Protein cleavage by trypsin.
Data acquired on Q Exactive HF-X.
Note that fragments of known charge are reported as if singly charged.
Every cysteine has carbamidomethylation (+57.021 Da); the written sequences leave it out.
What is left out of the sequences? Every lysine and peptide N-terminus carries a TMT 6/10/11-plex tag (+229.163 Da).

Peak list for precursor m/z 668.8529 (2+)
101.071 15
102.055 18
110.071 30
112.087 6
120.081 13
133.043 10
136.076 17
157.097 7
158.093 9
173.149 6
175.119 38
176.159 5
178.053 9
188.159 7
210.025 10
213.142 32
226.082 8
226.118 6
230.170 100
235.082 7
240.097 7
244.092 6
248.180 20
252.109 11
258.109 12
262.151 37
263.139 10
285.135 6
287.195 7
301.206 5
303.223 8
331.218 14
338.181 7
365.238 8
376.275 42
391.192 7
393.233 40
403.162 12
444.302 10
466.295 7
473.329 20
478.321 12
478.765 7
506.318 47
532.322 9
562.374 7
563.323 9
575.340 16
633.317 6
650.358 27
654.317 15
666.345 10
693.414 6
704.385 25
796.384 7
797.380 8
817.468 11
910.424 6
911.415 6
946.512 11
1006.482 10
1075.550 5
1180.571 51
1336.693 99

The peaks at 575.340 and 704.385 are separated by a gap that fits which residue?
Taking the difference yields 129.045, in agreement with glutamate (E), residue mass 129.043.

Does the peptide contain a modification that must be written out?
No modifications to list.

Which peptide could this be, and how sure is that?
TIMEIEESR, 99%

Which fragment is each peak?
230.170,cleaved tag
1336.693,prec
175.119,y1
262.151,y2
704.385,b4
102.055,imm E
575.340,b3
331.218,b1
252.109,y4-NH3^2
817.468,b5
946.512,b6
444.302,b2
1006.482,y8
158.093,y1-NH3
303.223,a1
391.192,y3
112.087,imm R-NH3
633.317,y5
1075.550,b7

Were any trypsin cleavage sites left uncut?
No missed sites.

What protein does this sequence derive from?
Inhibitor of Bruton tyrosine kinase (IBTK, Q9P2D0), residues 1124 to 1132.

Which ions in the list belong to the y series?
y1, y2, y3, y5 and y8.